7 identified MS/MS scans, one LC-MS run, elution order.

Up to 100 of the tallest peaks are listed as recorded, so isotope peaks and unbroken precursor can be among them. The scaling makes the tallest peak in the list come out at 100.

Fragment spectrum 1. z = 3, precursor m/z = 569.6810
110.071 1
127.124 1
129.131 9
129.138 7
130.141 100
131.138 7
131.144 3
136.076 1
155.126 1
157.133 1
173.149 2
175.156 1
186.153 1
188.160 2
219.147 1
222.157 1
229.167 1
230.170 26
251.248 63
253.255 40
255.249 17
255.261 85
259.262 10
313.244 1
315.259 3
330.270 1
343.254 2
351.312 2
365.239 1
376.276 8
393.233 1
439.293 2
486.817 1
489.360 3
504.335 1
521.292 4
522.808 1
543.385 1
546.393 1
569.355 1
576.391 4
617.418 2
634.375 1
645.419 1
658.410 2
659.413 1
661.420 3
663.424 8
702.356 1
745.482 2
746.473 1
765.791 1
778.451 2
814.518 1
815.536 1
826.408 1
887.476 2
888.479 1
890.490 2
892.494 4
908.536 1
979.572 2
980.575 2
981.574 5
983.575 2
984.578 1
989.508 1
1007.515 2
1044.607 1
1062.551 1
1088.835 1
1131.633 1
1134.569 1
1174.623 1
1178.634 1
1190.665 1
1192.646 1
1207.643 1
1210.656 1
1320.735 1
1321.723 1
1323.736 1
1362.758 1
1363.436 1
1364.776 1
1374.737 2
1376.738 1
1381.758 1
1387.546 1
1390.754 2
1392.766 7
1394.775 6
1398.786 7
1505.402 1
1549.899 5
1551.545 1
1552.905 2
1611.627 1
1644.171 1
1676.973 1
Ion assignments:
y1 +K[+229.1629] 376.276
y2 +L 489.360
y3 +S 576.391
y4 +S 663.424
y5 +D 778.451
y6 +N 892.494
y7 +D 1007.515
y8 +K[+229.1629] 1364.776
b1 +[+229.1629]-L 343.254
b3 +K[+229.1629]D 815.536
b5 +ND 1044.607
b5++ 522.808
b6 +S 1131.633
y4-H2O 645.419
y7-H2O 989.508
a1 315.259
intact tag 230.170
reporter 127.124
reporter 129.131
reporter 129.138
reporter 130.141
reporter 131.138
reporter 131.144
Shortlist: {"[+229.1629]-LK[+229.1629]DNDSSLK[+229.1629]": "90%"}
Intensity explained: 38%
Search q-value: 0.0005
Protein's organism: Mytilus galloprovincialis

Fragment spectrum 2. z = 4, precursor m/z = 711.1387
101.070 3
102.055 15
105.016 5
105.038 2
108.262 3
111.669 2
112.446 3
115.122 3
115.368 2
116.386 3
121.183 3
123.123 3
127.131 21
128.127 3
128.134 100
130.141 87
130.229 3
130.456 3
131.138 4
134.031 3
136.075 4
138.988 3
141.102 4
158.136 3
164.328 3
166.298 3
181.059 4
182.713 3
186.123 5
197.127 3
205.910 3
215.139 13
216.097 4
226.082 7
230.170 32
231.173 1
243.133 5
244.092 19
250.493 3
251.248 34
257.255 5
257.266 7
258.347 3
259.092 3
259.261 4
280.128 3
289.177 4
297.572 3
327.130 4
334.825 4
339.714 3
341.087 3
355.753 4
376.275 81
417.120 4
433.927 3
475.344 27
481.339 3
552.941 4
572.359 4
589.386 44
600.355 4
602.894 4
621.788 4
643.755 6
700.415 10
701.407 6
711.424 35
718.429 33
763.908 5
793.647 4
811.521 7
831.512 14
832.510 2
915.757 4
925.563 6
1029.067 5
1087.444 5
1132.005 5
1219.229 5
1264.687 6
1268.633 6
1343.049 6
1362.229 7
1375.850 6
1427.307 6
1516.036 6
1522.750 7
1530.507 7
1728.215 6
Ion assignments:
y1 +K[+229.1629] 376.275
y2 +V 475.344
y3 +N 589.386
y4 +E 718.429
y5 +L 831.512
b3 +[+229.1629]-SK[+229.1629]H 811.521
b4 +N 925.563
y3-NH3 572.359
y4-H2O 700.415
y4-NH3 701.407
imm. Q 101.070
imm. E 102.055
intact tag 230.170
reporter 127.131
reporter 128.127
reporter 128.134
reporter 130.141
reporter 131.138
intact tag M+1 231.173
y5 M+1 832.510
Shortlist: {"[+229.1629]-SK[+229.1629]HNQQNETLNEELENVK[+229.1629]": "90%"}
Intensity explained: 57%
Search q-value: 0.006
Protein's organism: Mytilus galloprovincialis

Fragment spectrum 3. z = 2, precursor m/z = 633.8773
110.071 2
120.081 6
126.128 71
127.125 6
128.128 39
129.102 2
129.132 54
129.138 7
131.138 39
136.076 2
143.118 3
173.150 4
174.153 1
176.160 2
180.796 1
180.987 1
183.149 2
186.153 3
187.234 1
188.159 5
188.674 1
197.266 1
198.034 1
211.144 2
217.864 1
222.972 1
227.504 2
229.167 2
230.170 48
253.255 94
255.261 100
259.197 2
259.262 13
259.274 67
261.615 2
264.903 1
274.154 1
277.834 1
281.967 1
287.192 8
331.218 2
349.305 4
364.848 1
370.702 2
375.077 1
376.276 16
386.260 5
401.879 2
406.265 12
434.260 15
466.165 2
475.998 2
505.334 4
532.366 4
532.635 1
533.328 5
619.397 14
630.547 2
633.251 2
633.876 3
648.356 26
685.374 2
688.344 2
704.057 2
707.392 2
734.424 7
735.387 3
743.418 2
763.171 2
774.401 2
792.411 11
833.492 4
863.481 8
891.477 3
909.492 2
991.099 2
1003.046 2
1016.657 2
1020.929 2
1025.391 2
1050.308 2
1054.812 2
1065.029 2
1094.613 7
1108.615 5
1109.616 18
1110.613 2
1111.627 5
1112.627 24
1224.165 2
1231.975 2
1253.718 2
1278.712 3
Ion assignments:
y1 +K[+229.1629] 376.276
y3 +GV 532.366
y4 +S 619.397
y5 +D 734.424
y6 +V 833.492
b1 +[+229.1629]-G 287.192
b2 +F 434.260
b3 +V 533.328
b4 +D 648.356
b5 +S 735.387
b6 +G 792.411
b7 +V 891.477
b6-H2O 774.401
a1 259.197
a2 406.265
a3 505.334
a5 707.392
a7 863.481
p++ 633.876
imm. F 120.081
intact tag 230.170
reporter 126.128
reporter 127.125
reporter 128.128
reporter 129.132
reporter 129.138
reporter 131.138
Shortlist: {"[+229.1629]-GFVDSGVK[+229.1629]": "99%"}
Intensity explained: 49%
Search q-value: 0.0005

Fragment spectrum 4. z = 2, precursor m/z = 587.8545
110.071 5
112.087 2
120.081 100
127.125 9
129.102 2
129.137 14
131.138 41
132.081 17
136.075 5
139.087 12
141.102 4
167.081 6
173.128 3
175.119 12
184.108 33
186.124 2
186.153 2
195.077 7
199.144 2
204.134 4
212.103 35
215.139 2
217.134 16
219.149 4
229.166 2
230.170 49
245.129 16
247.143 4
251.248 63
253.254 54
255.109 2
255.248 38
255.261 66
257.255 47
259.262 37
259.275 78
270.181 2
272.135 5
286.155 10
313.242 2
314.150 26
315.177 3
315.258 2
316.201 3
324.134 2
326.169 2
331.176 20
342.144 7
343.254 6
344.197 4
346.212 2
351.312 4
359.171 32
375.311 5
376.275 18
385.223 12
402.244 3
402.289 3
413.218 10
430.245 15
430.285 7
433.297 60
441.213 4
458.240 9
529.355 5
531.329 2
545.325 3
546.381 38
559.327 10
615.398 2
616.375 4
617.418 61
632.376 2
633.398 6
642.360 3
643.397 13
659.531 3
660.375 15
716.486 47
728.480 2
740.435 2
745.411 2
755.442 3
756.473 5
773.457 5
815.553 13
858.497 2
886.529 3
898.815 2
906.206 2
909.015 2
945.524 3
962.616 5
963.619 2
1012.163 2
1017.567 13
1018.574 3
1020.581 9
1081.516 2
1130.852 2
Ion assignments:
y1 +R 175.119
y3 +LN 402.244
y5 +TL 616.375
y6 +E 745.411
y7 +L 858.497
b2 +[+229.1629]-SL 430.285
b3 +E 559.327
b4 +T 660.375
b5 +L 773.457
y2-NH3 272.135
y3-NH3 385.223
b4-H2O 642.360
b5-H2O 755.442
a2 402.289
a3 531.329
a4 632.376
imm. R-NH3 112.087
intact tag 230.170
reporter 127.125
reporter 129.137
reporter 131.138
Shortlist: {"[+229.1629]-SLETLLNR": "90%"}
Intensity explained: 15%
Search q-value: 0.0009
Protein's organism: Mytilus galloprovincialis

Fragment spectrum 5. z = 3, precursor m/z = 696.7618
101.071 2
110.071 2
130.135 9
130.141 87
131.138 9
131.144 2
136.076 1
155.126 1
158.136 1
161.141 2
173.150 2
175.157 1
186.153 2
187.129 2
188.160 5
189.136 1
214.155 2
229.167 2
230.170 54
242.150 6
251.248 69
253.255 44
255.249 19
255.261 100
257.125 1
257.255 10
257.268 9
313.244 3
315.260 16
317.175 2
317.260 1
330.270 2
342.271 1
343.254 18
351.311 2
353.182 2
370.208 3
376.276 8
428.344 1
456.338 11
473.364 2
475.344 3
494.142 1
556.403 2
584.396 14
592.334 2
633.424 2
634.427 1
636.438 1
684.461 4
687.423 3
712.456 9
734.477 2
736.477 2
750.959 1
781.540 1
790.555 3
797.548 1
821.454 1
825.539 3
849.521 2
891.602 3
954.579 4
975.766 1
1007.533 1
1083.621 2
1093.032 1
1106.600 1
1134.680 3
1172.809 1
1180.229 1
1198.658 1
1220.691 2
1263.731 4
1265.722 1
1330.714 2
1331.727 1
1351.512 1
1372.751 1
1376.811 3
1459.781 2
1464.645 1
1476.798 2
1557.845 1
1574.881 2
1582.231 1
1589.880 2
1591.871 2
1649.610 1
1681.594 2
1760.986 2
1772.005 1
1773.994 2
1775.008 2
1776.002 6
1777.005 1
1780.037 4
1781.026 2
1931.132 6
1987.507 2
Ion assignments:
y1 +K[+229.1629] 376.276
y3 +GK[+229.1629] 790.555
y4 +T 891.602
y6 +EN 1134.680
y7 +E 1263.731
y8 +L 1376.811
b1 +[+229.1629]-I 343.254
b2 +L 456.338
b3 +Q 584.396
b4 +Q 712.456
b5 +L 825.539
b6 +E 954.579
b7 +E 1083.621
a1 315.260
a2 428.344
a3 556.403
a4 684.461
a5 797.548
imm. Q 101.071
intact tag 230.170
reporter 130.135
reporter 130.141
reporter 131.138
reporter 131.144
Shortlist: {"[+229.1629]-ILQQLEENTGK[+229.1629]K[+229.1629]": "99%"}
Intensity explained: 42%
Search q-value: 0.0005
Protein's organism: Mytilus galloprovincialis

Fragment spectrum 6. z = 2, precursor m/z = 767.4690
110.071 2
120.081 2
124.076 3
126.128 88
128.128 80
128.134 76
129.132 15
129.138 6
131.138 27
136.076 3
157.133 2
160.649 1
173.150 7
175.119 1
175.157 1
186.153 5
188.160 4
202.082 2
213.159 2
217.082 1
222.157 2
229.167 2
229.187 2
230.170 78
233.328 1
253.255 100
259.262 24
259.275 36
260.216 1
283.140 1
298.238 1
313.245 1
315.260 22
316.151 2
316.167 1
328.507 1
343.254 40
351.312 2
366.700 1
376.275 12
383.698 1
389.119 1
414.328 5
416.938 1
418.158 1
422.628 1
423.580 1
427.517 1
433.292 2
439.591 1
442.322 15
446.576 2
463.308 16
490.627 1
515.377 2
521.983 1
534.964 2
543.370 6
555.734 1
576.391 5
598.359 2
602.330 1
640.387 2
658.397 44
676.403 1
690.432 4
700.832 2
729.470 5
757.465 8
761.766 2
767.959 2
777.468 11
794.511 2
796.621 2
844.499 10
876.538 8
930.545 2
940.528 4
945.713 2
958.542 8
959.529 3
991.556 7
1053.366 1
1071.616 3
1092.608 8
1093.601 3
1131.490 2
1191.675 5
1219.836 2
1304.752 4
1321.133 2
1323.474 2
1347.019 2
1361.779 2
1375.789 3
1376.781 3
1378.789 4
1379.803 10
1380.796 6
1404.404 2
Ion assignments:
y1 +K[+229.1629] 376.275
y2 +S 463.308
y3 +L 576.391
y4 +N 690.432
y5 +S 777.468
y6 +V 876.538
y7 +D 991.556
y8 +T 1092.608
y9 +V 1191.675
b1 +[+229.1629]-L 343.254
b2 +V 442.322
b3 +T 543.370
b4 +D 658.397
b5 +V 757.465
b6 +S 844.499
b7 +N 958.542
b8 +L 1071.616
b4-H2O 640.387
b7-H2O 940.528
a1 315.260
a2 414.328
a3 515.377
a5 729.470
a7 930.545
int. VTD 316.151
intact tag 230.170
reporter 126.128
reporter 128.128
reporter 128.134
reporter 129.132
reporter 129.138
reporter 131.138
Shortlist: {"[+229.1629]-LVTDVSNLSK[+229.1629]": "99%"}
Intensity explained: 68%
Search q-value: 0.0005
Protein's organism: Mytilus galloprovincialis

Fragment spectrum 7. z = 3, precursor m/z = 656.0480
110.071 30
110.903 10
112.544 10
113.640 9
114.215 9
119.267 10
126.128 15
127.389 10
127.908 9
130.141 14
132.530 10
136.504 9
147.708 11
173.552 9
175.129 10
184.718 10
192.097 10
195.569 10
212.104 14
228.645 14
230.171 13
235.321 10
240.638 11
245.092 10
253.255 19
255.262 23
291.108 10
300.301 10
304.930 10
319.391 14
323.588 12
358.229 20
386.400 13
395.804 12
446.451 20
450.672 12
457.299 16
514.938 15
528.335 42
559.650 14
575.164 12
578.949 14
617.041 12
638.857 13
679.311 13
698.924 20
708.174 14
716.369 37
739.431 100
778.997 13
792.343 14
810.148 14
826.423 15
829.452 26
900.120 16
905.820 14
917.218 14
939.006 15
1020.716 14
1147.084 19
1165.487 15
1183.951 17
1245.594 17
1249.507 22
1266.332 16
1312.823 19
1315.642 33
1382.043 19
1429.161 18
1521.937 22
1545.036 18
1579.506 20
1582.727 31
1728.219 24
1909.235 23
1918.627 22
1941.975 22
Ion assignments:
y7 716.369
y8 +I 829.452
b1 +[+229.1629]-Q 358.229
b2 +V 457.299
b3 +A 528.335
b5 +PN 739.431
intact tag 230.171
reporter 126.128
reporter 130.141
Shortlist: {"[+229.1629]-QVAPNLATLIGEQVGAR": "90%"}
Intensity explained: 22%
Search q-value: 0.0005
Protein's organism: Mytilus galloprovincialis

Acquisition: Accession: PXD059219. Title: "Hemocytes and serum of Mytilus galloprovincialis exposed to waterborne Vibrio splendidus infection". Sample source (organism): Mytilus galloprovincialis. Sample details: run type: fraction series; material: hemocytes; tmt mix: 5 control and 5 Vibrio splendidus infected pools; fraction: high pH fraction 6. Digestion protease: trypsin. Tandem mass spectra were obtained on LTQ Orbitrap Elite.